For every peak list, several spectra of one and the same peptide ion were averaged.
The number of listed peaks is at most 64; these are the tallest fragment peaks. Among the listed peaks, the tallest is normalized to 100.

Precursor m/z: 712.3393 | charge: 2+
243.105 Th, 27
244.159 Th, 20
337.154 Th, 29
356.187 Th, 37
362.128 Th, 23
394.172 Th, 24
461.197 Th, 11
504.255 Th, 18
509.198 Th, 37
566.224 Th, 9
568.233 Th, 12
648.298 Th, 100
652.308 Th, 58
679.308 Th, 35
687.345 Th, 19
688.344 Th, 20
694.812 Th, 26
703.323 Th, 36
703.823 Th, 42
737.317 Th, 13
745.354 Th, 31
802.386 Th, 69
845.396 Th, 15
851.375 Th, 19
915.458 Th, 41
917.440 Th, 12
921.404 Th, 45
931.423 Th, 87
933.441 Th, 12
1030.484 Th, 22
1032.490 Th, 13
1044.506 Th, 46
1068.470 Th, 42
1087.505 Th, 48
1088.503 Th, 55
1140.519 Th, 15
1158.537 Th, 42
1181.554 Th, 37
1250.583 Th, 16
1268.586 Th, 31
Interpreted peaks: y2+ 243.105; b4+ 337.154; y3+ 356.187; b5+ 394.172; b11++ 461.197; b6+ 509.198; b7+ 566.224; y13++ 648.298; b8+ 679.308; y6+ 688.344; precursor-H2O++ 703.323; precursor-NH3++ 703.823; y7+ 745.354; y9+ 915.458; b11+ 921.404; y10+ 1030.484; b12+ 1068.470; y11+ 1087.505; y11+ M+1 1088.503; y12-H2O+ 1140.519; y12+ 1158.537; b13+ 1181.554; b14-H2O+ 1250.583; b14+ 1268.586
Ranking:
  GAHAGDGLGNAFLSH: 99%
Bonds covered: 12 of 14
Order taken from the database: G1-A2, N10-A11

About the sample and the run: The sample was taken from Zea mays. How were the ions fragmented? By CID.